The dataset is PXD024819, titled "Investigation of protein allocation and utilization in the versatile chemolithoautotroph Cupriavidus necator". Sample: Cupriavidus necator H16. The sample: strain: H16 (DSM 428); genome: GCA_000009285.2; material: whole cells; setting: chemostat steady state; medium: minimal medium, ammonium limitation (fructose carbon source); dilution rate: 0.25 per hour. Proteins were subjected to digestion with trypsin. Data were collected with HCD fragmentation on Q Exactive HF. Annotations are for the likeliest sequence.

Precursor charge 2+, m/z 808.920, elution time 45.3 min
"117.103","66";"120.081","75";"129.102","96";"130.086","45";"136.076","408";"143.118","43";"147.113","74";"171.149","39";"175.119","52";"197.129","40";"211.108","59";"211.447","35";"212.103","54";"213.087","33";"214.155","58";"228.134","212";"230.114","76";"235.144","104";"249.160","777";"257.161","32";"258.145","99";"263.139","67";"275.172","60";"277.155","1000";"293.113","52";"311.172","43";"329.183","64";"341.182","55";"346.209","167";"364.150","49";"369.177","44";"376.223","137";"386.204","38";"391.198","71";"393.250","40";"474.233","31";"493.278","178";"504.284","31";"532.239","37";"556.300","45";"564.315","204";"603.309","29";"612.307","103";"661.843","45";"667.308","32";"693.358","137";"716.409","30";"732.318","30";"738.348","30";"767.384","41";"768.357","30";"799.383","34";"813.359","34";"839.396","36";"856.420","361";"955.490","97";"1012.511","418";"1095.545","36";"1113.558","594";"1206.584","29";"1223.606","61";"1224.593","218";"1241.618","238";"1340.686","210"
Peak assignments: y1+ 147.113, y2+ 275.172, y3+ 346.209, y4+ 493.278, y5+ 564.315, y6+ 693.358, y7+ 856.420, y8+ 955.490, y9+ 1012.511, y10+ 1113.558, y11+ 1241.618, y12+ 1340.686, b2+ 277.155, b3+ 376.223, b4+ 504.284, y1-H2O+ 129.102, y1-NH3+ 130.086, y2-H2O+ 257.161, y2-NH3+ 258.145, y3-NH3+ 329.183, y7-NH3+ 839.396, y10-H2O+ 1095.545, y11-H2O+ 1223.606, y11-NH3+ 1224.593, y11-H2O++ 612.307, y12-H2O++ 661.843, a2+ 249.160, int(QT-H2O) 212.103, int(VQ) 228.134, int(QT) 230.114, int(YV-CO) 235.144, int(YV) 263.139, int(YE) 293.113, int(YEA) 364.150, int(VQTG) 386.204, int(YVQ) 391.198, imm F 120.081, imm Y 136.076
Assignment: IYVQTGVYEAFAQK - 99%
Modified residues: none
Calculated monoisotopic mass: 1615.8246 Da
Intensity explained: 87%
Source protein: NADP-dependent succinate-semialdehyde dehydrogenase I (gabD3, Q0K100)